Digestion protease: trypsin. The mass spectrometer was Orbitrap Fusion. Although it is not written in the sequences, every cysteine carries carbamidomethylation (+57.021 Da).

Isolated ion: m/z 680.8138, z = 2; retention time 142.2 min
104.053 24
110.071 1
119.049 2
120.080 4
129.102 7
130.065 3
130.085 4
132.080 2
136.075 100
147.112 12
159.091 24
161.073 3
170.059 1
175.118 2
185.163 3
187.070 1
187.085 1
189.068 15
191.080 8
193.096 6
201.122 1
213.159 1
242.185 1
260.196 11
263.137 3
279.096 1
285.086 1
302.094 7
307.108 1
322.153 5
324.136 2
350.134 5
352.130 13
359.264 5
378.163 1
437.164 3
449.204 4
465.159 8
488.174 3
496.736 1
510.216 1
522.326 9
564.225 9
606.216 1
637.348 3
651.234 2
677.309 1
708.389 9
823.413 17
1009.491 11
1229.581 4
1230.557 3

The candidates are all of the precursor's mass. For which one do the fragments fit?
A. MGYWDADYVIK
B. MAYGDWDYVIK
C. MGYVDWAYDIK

A, which is MGYWDADYVIK. Count the b and y ions that match: 11 for A, 6 for B and 6 for C.

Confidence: firm, 99%
Peak annotations: y1 (147.112); y2 (260.196); y3 (359.264); y4 (522.326); y5 (637.348); y6 (708.389); y7 (823.413); y8 (1009.491); y10 (1229.581); b2 (189.068); b3 (352.130); y1-H2O (129.102); y1-NH3 (130.085); y2-H2O (242.185); y8-NH3 2+ (496.736); a2 (161.073); a3 (324.136); int. VI-CO (185.163); int. DA (187.070); int. VI (213.159); int. YV (263.137); int. DY (279.096); int. DAD (302.094); int. ADY (350.134); int. DYV (378.163); int. ADYV (449.204); int. DADY (465.159); int. WDAD (488.174); imm. M (104.053); imm. Y (136.075); imm. W (159.091)